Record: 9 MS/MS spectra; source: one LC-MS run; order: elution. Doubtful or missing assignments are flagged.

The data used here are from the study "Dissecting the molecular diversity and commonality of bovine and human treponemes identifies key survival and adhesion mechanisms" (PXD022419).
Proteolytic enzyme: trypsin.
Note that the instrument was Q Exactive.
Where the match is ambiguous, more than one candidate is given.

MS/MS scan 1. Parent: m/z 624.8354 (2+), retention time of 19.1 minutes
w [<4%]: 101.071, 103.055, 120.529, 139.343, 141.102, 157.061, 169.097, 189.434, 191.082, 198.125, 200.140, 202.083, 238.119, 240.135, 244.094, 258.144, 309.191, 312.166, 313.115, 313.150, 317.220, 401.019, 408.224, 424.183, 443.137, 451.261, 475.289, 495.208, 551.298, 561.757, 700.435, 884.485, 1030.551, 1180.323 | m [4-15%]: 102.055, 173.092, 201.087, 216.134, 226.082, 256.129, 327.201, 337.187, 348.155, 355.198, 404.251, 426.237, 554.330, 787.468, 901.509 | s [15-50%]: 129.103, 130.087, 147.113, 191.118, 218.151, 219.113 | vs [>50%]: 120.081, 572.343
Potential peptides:
  FAENSKPASVAK (very strong)
Matched peaks:
ion	m/z
Imm-E	102.055
Imm-F	120.081
y1-H2O	129.103
y1-NH3	130.087
int. PA-CO	141.102
y1	147.113
int. PA	169.097
int. AE-CO	173.092
a2	191.118
int. SK-H2O	198.125
y2-H2O	200.140
int. AE	201.087
int. NS	202.083
int. SK	216.134
y2	218.151
b2	219.113
int. EN-H2O	226.082
int. PAS-H2O	238.119
int. ASV-H2O	240.135
int. EN	244.094
int. PAS	256.129
int. ASV	258.144
y3	317.220
b3	348.155
int. PASV	355.198
y4	404.251
int. PASVA	426.237
y9 2+	451.261
y5	475.289
y11 2+	551.298
y6-H2O	554.330
y6	572.343
y7	700.435
y8	787.468
y9-NH3	884.485
y9	901.509
y10	1030.551

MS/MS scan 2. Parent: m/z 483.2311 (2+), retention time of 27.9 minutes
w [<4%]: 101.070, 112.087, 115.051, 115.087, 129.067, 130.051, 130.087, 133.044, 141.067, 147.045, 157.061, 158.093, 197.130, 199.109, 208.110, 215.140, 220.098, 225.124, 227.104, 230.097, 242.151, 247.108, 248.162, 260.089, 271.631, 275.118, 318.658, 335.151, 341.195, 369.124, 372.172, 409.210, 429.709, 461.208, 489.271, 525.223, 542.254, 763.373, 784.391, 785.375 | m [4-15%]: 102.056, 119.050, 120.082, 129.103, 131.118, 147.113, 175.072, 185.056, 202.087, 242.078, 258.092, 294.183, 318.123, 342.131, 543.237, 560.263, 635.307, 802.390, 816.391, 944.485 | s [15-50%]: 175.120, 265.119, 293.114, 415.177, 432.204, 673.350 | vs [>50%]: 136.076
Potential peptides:
  YEIQPC[+57.0215]R (very strong)
Matched peaks:
ion	m/z
Imm-Q	101.070
Imm-E	102.056
Imm-R-NH3	112.087
Imm-C(cam)	133.044
Imm-Y	136.076
y1-NH3	158.093
y1	175.120
int. PC[+57.0215]-CO	230.097
int. IQ	242.151
int. PC[+57.0215]	258.092
a2	265.119
b2	293.114
y2-NH3	318.123
y2	335.151
y3-NH3	415.177
y3	432.204
y4-H2O	542.254
y4-NH3	543.237
y4	560.263
y5	673.350
y6	802.390

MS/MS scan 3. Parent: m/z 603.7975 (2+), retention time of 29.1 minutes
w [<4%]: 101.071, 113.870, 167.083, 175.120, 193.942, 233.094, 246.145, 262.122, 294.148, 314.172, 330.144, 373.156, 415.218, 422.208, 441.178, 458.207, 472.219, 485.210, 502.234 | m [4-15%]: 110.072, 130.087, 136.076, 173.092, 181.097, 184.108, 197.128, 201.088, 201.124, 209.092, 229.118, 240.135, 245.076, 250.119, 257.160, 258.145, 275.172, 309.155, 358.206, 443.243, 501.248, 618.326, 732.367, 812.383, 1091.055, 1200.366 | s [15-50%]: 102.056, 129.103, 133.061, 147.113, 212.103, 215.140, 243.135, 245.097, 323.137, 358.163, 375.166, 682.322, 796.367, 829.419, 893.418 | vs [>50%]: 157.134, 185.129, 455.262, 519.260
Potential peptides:
  LAEPNYPM[+15.9949]QK (very strong)
Matched peaks:
ion	m/z
Imm-Q	101.071
Imm-E	102.056
y1-H2O	129.103
y1-NH3	130.087
Imm-Y	136.076
y1	147.113
a2	157.134
int. AE-CO	173.092
int. PN-CO	184.108
b2	185.129
int. AE	201.088
int. PN	212.103
int. PM[+15.9949]	245.097
y2-H2O	257.160
y2-NH3	258.145
y2	275.172
b3	314.172
y3-CH4SO	358.206
int. PM[+15.9949]Q	373.156
int. PNY	375.166
y3	422.208
y4-CH4SO	455.262
int. PNYP	472.219
y4-H2O	501.248
y4-NH3	502.234
y4	519.260
y5-CH4SO	618.326
y5	682.322
y6-CH4SO	732.367
y6	796.367
y7-CH4SO	829.419
y7	893.418

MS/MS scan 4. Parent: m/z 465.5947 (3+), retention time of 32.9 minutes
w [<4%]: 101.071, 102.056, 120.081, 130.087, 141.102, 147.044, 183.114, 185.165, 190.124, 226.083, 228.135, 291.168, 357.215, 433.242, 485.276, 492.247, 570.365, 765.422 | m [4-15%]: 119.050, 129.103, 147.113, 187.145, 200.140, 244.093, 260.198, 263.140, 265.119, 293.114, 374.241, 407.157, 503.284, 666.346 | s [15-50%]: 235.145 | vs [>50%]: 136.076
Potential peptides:
  KVGSGFTVSVAASGK (weak)
Matched peaks:
ion	m/z
Imm-F	120.081
y1-H2O	129.103
y1-NH3	130.087
y1	147.113
y3	291.168
y5	433.242

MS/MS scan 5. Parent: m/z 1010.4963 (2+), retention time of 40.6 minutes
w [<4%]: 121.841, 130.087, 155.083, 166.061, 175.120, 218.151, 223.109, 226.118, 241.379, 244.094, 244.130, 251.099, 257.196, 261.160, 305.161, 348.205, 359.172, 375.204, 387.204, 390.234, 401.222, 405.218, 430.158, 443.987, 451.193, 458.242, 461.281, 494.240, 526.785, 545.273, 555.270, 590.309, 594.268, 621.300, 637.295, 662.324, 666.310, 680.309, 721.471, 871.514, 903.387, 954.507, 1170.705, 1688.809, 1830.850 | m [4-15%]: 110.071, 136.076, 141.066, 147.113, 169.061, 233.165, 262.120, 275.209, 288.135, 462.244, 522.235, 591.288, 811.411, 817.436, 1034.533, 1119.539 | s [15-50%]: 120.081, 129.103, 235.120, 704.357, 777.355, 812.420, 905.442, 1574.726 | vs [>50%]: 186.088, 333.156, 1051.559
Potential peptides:
  ANFLGSYTDPHINEADKK (very strong)
Matched peaks:
ion	m/z
Imm-H	110.071
Imm-F	120.081
y1-H2O	129.103
y1-NH3	130.087
Imm-Y	136.076
y1	147.113
b2-NH3	169.061
b2	186.088
int. FL-CO	233.165
int. PH	235.120
int. NE	244.094
int. DK	244.130
y2-H2O	257.196
int. FL	261.160
int. NF	262.120
y2	275.209
a3	305.161
b3	333.156
int. PHI	348.205
int. NFL	375.204
y3	390.234
int. NEAD	430.158
int. TDPH	451.193
int. PHIN	462.244
int. HINE	494.240
y5	590.309
int. PHINE	591.288
int. PHINEA	662.324
y6	704.357
y7	817.436
y8	954.507
y9-NH3	1034.533
y9	1051.559
y14	1574.726

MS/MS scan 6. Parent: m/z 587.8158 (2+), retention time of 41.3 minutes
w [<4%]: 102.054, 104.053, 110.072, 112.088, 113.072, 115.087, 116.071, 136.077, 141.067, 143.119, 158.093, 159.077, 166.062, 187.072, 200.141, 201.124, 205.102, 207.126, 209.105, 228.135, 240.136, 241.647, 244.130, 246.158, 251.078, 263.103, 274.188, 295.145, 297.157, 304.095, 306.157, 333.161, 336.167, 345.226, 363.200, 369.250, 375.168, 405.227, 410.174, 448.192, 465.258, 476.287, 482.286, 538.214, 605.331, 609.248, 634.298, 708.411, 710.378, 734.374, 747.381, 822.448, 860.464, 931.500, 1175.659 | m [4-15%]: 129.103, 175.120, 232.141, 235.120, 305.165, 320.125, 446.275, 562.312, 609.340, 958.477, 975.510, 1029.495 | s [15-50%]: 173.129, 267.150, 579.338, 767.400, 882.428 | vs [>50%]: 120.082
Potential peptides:
  DKALLWTDGR (moderate)
  DKAILWTDGR (very weak)
Matched peaks under the best match:
ion	m/z
Imm-R-NH3	112.088
y1-NH3	158.093
y1	175.120
y2	232.141
b2	244.130
b3-H2O	297.157
y5	634.298
y6	747.381
y7	860.464
y8	931.500
Looks chimeric with: FFDGMPHAVR, 2+, precursor 588.79. Ions: y2 274.188, b2 295.145, y3 345.226, b3 410.174, y4 482.286, y5 579.338, y6 710.378, y7 767.400, y8 882.428, y9 1029.495

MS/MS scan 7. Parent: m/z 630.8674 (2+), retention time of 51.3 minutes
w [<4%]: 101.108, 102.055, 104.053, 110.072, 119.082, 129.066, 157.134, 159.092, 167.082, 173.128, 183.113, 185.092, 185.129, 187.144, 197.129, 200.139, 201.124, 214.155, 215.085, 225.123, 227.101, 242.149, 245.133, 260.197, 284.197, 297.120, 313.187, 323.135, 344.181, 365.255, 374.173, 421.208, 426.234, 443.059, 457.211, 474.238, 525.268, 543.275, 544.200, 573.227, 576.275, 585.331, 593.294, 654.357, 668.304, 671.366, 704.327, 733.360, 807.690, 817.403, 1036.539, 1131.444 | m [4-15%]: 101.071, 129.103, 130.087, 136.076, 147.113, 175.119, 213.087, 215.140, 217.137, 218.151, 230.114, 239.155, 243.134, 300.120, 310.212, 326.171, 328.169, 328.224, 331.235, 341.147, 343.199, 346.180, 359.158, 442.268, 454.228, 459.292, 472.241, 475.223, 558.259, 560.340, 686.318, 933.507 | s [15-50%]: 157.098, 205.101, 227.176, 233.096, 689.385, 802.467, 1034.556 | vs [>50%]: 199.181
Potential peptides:
  LITMIETQIAK (very strong)
Matched peaks:
ion	m/z
Imm-Q	101.071
Imm-K	101.108
Imm-E	102.055
Imm-M	104.053
y1-H2O	129.103
y1-NH3	130.087
y1	147.113
int. IA-CO	157.134
int. IA	185.129
int. IT-CO	187.144
int. IT-H2O	197.129
a2	199.181
y2-H2O	200.139
y2-NH3	201.124
int. TM-CO	205.101
int. QI-CO	214.155
int. TM-H2O	215.085
int. IT	215.140
int. MI-CO	217.137
y2	218.151
int. IE-H2O	225.123
b2	227.176
int. TQ	230.114
int. TM	233.096
int. QI	242.149
int. IE	243.134
int. MI	245.133
b3-H2O	310.212
int. QIA	313.187
int. IET-H2O	326.171
int. ITM-H2O	328.169
b3	328.224
y3	331.235
int. ETQ-H2O	341.147
int. TQI	343.199
int. IET	344.181
int. ITM	346.180
int. ETQ	359.158
int. MIE	374.173
y4-NH3	442.268
y4	459.292
int. IETQ	472.241
int. TMIE	475.223
y5	560.340
y6	689.385
y7	802.467
y8	933.507
y9	1034.556

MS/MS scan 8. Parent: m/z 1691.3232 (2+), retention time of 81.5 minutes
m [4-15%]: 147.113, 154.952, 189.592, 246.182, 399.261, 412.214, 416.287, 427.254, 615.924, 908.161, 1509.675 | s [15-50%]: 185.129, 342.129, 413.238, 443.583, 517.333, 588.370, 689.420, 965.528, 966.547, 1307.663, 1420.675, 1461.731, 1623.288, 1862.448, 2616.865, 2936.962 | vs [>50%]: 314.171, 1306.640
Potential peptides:
  IAELVDEGTWC[+57.0215]PLNSLYNPEDFETATGIVK (strong)
Matched peaks:
ion	m/z
y1	147.113
b2	185.129
y2	246.182
b3	314.171
int. PED	342.129
y4-NH3	399.261
int. AELV	413.238
y4	416.287
b4	427.254
y5	517.333
y6	588.370
y7	689.420
y9	965.528
y12	1306.640
y13	1420.675

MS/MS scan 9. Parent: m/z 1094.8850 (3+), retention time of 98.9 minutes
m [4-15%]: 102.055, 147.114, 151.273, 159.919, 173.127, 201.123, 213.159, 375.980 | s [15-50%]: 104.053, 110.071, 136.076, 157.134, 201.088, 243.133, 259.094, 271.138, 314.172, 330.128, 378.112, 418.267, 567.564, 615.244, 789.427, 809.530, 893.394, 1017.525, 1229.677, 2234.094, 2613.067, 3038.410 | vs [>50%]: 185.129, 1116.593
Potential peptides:
  IAEEYSLLEAMMDSLSNGVIVLDSFHTAVK (strong)
Matched peaks:
ion	m/z
Imm-E	102.055
Imm-M	104.053
Imm-H	110.071
Imm-Y	136.076
y1	147.114
a2	157.134
b2	185.129
int. AE	201.088
y4-NH3 2+	201.123
int. VI	213.159
int. LE	243.133
int. EE	259.094
int. NGV	271.138
b3	314.172
int. AEE	330.128
y4	418.267
y7	789.427
y9	1017.525
y10	1116.593
y11	1229.677